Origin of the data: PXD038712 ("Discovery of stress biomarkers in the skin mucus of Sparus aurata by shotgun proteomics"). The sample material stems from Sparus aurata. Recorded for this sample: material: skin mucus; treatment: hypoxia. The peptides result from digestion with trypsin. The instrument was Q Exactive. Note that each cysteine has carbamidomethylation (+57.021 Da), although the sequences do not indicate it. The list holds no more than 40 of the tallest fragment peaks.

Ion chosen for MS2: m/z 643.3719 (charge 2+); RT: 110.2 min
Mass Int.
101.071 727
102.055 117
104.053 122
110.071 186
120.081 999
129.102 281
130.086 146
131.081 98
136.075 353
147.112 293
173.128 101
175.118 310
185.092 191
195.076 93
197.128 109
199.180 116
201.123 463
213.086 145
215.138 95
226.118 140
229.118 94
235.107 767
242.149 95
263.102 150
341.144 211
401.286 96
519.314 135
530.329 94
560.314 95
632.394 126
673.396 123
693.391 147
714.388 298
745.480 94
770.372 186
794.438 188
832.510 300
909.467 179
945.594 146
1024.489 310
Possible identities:
* DPQLSLISATIK (0.99)
Modifications: none | Formula: C57H100N14O19 | Precursor error: +0.3 ppm | Matched intensity: 32% | Backbone bonds with an ion: 7 of 11 | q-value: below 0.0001 | Species: Sparus aurata | Precursor neutral mass: 1284.729 Da
Peak assignments: 101.071 Imm-Q | 832.510 y8+ | 147.112 y1+ | 129.102 y1-H2O+ | 341.144 b3+ | 185.092 a2+ | 130.086 y1-NH3+ | 945.594 y9+ | 213.086 b2+ | 519.314 y5+ | 632.394 y6+ | 745.480 y7+ | 195.076 b2-H2O+
Probable co-eluting peptide: DFDDTYELIR (2+, m/z 643.80): 175.118 y1+ | 263.102 b2+ | 401.286 y3+ | 530.329 y4+ | 693.391 y5+ | 794.438 y6+ | 909.467 y7+ | 1024.489 y8+